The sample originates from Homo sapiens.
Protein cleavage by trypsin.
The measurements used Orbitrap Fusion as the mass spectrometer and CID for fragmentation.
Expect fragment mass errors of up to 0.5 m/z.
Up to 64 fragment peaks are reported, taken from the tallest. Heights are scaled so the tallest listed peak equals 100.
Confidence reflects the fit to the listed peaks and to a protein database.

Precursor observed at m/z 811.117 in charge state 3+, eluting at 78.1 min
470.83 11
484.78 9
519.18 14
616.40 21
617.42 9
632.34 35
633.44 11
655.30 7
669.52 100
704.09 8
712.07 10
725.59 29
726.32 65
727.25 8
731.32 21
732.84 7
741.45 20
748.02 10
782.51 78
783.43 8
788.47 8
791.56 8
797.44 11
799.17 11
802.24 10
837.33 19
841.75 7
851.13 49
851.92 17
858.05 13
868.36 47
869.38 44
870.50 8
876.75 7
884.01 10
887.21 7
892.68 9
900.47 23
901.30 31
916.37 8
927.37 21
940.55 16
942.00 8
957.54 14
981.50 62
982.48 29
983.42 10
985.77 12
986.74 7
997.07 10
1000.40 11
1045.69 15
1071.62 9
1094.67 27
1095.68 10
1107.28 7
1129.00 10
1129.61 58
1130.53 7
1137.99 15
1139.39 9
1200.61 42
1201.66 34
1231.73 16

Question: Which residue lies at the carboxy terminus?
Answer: That is arginine (R).

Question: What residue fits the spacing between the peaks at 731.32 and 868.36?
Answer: The difference is 137.04, which corresponds to histidine (H), residue mass 137.06.

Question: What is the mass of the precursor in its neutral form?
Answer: Applying (m/z − 1.00728) × 3 yields 2430.329 Da.

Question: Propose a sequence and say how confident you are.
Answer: [TMT6plex]-LEVGIQAMEHLIHVLQTDR (secure)

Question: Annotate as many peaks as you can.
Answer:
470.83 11 ?
484.78 9 ?
519.18 14 y_4
616.40 21 y_10^2
617.42 9 ?
632.34 35 y_5
633.44 11 y_5+i
655.30 7 ?
669.52 100 b_10^2
704.09 8 ?
712.07 10 ?
725.59 29 ?
726.32 65 b_11^2
727.25 8 ?
731.32 21 y_6
732.84 7 ?
741.45 20 b_5
748.02 10 ?
782.51 78 ?
783.43 8 ?
788.47 8 ?
791.56 8 ?
797.44 11 ?
799.17 11 ?
802.24 10 ?
837.33 19 ?
841.75 7 ?
851.13 49 b_13^2
851.92 17 ?
858.05 13 ?
868.36 47 y_7
869.38 44 ?
870.50 8 ?
876.75 7 ?
884.01 10 ?
887.21 7 ?
892.68 9 ?
900.47 23 b_14^2
901.30 31 ?
916.37 8 ?
927.37 21 ?
940.55 16 b_7
942.00 8 ?
957.54 14 b_15^2
981.50 62 y_8
982.48 29 y_8+i
983.42 10 ?
985.77 12 ?
986.74 7 ?
997.07 10 ?
1000.40 11 ?
1045.69 15 ?
1071.62 9 b_8 or b_17^2
1094.67 27 y_9
1095.68 10 y_9+i
1107.28 7 ?
1129.00 10 ?
1129.61 58 b_18^2
1130.53 7 ?
1137.99 15 ?
1139.39 9 ?
1200.61 42 b_9
1201.66 34 b_9+i
1231.73 16 y_10

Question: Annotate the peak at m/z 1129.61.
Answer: That's b_18^2 at m/z 1129.61, in other words the first 18 residues (LEVGIQAMEHLIHVLQTD), charge 2+.

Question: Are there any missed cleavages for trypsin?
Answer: The peptide contains none.